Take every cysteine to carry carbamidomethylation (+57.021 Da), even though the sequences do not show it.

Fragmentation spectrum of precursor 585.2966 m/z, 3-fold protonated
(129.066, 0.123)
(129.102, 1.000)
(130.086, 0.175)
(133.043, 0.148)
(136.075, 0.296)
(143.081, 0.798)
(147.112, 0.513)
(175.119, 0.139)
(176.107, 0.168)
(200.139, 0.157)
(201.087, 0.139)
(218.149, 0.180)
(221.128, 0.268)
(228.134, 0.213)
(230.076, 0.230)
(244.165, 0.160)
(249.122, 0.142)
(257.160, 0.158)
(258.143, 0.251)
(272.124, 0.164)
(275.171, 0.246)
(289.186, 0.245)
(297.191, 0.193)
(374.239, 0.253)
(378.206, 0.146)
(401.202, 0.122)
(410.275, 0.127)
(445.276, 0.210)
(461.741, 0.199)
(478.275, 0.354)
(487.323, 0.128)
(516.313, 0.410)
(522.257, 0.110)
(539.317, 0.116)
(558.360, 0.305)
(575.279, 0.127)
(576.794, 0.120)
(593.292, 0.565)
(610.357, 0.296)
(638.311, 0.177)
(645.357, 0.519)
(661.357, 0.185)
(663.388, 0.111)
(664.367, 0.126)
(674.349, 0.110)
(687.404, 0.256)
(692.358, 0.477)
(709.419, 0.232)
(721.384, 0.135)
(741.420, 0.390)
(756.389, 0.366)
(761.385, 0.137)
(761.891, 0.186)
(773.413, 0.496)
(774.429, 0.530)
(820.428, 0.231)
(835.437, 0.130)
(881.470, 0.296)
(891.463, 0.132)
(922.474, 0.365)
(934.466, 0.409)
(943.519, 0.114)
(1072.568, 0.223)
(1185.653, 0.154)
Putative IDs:
- KYTEAVQCSEALVQK: 99%
PTMs: only the fixed ones
Precursor mass error: -2.1 ppm
Cleavages seen: 11 of 14
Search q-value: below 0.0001
Protein: PCI domain-containing protein (100114055, A0A7M7G7B9)
Organism: Nasonia vitripennis
Measured neutral mass: 1752.868 Da
Ion assignments:
m/z 129.102: y1-H2O
m/z 130.086: y1-NH3
m/z 133.043: imm C(cam)
m/z 136.075: imm Y
m/z 147.112: y1
m/z 244.165: y4^2
m/z 257.160: y2-H2O
m/z 258.143: y2-NH3
m/z 275.171: y2
m/z 374.239: y3
m/z 401.202: int. TEAV
m/z 487.323: y4
m/z 522.257: b4
m/z 558.360: y5
m/z 575.279: b5-H2O
m/z 593.292: b5
m/z 664.367: a6
m/z 674.349: b6-H2O
m/z 687.404: y6
m/z 692.358: b6
m/z 774.429: y7
m/z 820.428: b7
m/z 934.466: y8

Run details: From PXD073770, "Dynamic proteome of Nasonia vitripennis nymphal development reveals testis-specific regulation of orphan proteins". The biological material was derived from Nasonia vitripennis. The digesting enzyme was trypsin. The instrument used was Q Exactive HF.